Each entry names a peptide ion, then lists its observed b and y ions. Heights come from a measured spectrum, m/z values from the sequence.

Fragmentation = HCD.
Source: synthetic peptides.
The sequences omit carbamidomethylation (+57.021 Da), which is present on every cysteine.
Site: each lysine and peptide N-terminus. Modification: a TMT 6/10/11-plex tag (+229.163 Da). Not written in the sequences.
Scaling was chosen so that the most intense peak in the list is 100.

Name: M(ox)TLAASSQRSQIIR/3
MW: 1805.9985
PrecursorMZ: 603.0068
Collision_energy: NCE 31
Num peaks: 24
175.119 100 y1
288.203 7 y2
377.206 8 b1
386.743 2 y6^2+
401.287 5 y3
450.772 5 y7^2+
478.253 7 b2
494.288 5 y8^2+
529.346 4 y4
537.804 3 y9^2+
591.337 10 b3
596.321 7 b9^2+
608.841 8 y11^2+
616.378 24 y5
639.837 3 b10^2+
662.374 15 b4
665.383 92 y12^2+
703.867 23 b11^2+
715.907 32 y13^2+
733.412 12 b5
760.409 37 b12^2+
816.951 37 b13^2+
820.444 5 b6
907.476 2 b7

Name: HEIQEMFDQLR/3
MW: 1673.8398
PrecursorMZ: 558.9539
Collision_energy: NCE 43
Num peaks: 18
175.119 25 y1
184.118 7 b1^2+
248.639 15 b2^2+
288.203 6 y2
305.182 6 b3^2+
367.229 72 b1
369.211 11 b4^2+
416.262 42 y3
433.732 3 b5^2+
496.272 100 b2
531.289 17 y4
609.356 29 b3
678.357 24 y5
737.414 7 b4
809.397 13 y6
866.457 4 b5
938.440 8 y7
1066.499 2 y8

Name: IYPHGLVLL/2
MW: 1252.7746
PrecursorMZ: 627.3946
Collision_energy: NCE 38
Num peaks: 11
245.186 2 y2
343.254 2 b1
370.718 31 b4^2+
399.229 100 b5^2+
455.771 29 b6^2+
456.271 11 y8^2+
505.305 7 b7^2+
506.318 14 b2
603.370 3 b3
740.429 2 b4
797.451 2 b5

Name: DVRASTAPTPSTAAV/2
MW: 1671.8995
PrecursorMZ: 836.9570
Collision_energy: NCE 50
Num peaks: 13
118.086 19 y1
189.123 20 y2
345.197 100 b1
444.266 27 b2
465.764 15 b7^2+
514.290 15 b8^2+
564.814 5 b9^2+
600.367 6 b3
671.404 1 b4
758.436 4 b5
859.484 6 b6
930.521 5 b7
1128.621 1 b9

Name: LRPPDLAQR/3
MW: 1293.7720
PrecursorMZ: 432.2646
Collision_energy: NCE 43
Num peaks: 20
175.119 58 y1
250.181 8 b2^2+
298.708 3 b3^2+
303.178 9 y2
343.254 26 b1
347.234 3 b4^2+
350.193 5 y6^2+
374.215 24 y3
398.719 8 y7^2+
404.748 100 b5^2+
461.290 14 b6^2+
476.770 3 y8^2+
487.299 53 y4
496.808 8 b7^2+
499.355 2 b2
560.837 4 b8^2+
602.326 15 y5
699.378 17 y6
796.431 14 y7
808.488 4 b5

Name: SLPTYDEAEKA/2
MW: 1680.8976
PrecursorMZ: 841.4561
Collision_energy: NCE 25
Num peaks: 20
317.202 27 b1
430.286 100 b2
447.313 23 y2
527.339 1 b3
576.355 6 y3
626.817 6 y9^2+
628.387 4 b4
647.393 11 y4
683.359 8 y10^2+
776.435 31 y5
791.450 5 b5
796.932 43 b10^2+
891.462 8 y6
906.477 24 b6
1035.520 5 b7
1054.525 5 y7
1106.557 3 b8
1155.573 3 y8
1235.599 8 b9
1252.626 48 y9

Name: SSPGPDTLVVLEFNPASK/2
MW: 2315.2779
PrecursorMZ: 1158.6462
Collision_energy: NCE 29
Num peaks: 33
317.202 17 b1
376.276 27 y1
404.234 60 b2
463.308 29 y2
501.287 2 b3
534.345 2 y3
558.308 14 b4
631.398 100 y4
745.441 37 y5
770.388 74 b6
871.436 13 b7
892.509 45 y6
908.506 1 y15^2+
957.033 34 y16^2+
984.520 28 b8
1000.549 12 y17^2+
1021.552 41 y7
1083.588 50 b9
1134.636 53 y8
1182.657 43 b10
1233.704 47 y9
1295.741 31 b11
1332.772 27 y10
1424.783 31 b12
1445.857 9 y11
1546.904 44 y12
1571.852 15 b13
1661.931 1 y13
1685.895 33 b14
1758.984 6 y14
1853.985 4 b16
1913.058 26 y16
1941.017 4 b17

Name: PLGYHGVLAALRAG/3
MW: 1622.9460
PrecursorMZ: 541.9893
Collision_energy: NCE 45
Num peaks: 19
147.076 2 y2
303.178 4 y3
399.229 34 b5^2+
416.262 5 y4
427.740 33 b6^2+
440.307 23 b2
477.274 6 b7^2+
487.299 11 y5
497.328 100 b3
533.816 3 b8^2+
558.336 28 y6
660.392 96 b4
661.395 31 b11^2+
671.420 34 y7
770.488 13 y8
797.451 2 b5
827.510 33 y9
854.472 2 b6
964.569 3 y10

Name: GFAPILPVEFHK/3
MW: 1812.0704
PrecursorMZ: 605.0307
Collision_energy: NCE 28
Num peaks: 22
257.171 20 y2^2+
330.705 21 y3^2+
376.276 27 y1
395.226 16 y4^2+
434.260 2 b2
444.761 3 y5^2+
493.287 100 y6^2+
505.297 23 b3
513.335 37 y2
549.829 12 y7^2+
602.350 2 b4
654.898 2 y9^2+
660.403 21 y3
715.434 43 b5
719.408 4 b11^2+
789.446 14 y4
828.518 55 b6
888.514 5 y5
985.567 21 y6
1024.639 3 b8
1153.682 5 b9
1300.750 3 b10

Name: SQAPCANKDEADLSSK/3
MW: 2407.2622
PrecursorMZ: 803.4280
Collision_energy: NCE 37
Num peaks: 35
317.202 48 b1
376.276 33 y1
445.261 94 b2
463.308 31 y2
516.298 100 b3
550.340 43 y3
613.351 3 b4
658.363 17 b8^2+
663.424 90 y4
715.877 69 b9^2+
725.911 10 y9^2+
773.381 12 b5
778.451 22 y5
780.398 28 b10^2+
782.933 11 y10^2+
815.917 10 b11^2+
818.451 11 y11^2+
844.418 8 b6
849.488 25 y6
873.430 79 b12^2+
898.467 6 y12^2+
929.972 9 b13^2+
946.993 73 y13^2+
958.461 8 b7
973.488 10 b14^2+
978.531 31 y7
982.512 21 y14^2+
1017.004 3 b15^2+
1046.541 6 y15^2+
1093.557 14 y8
1430.746 4 b9
1450.815 1 y9
1564.858 1 y10
1745.853 2 b12
1892.979 2 y13

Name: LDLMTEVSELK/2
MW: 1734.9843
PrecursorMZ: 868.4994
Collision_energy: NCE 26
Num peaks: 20
343.254 37 b1
376.276 67 y1
458.281 100 b2
489.360 49 y2
571.365 28 b3
618.402 14 y3
702.406 35 b4
705.434 51 y4
803.453 20 b5
804.503 38 y5
932.496 37 b6
933.545 21 y6
1031.564 32 b7
1034.593 36 y7
1118.596 14 b8
1165.634 34 y8
1247.639 30 b9
1278.718 64 y9
1360.723 28 b10
1393.745 28 y10

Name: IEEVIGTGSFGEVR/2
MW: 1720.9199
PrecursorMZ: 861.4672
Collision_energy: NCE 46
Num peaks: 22
175.119 72 y1
274.187 56 y2
343.254 38 b1
403.230 2 y3
460.251 6 y4
472.297 59 b2
601.339 100 b3
607.320 5 y5
694.352 3 y6
700.408 53 b4
751.373 6 y7
813.492 14 b5
852.421 2 y8
870.513 9 b6
909.442 7 y9
971.561 2 b7
1022.527 4 y10
1028.583 2 b8
1115.615 1 b9
1121.595 5 y11
1250.638 3 y12
1379.680 2 y13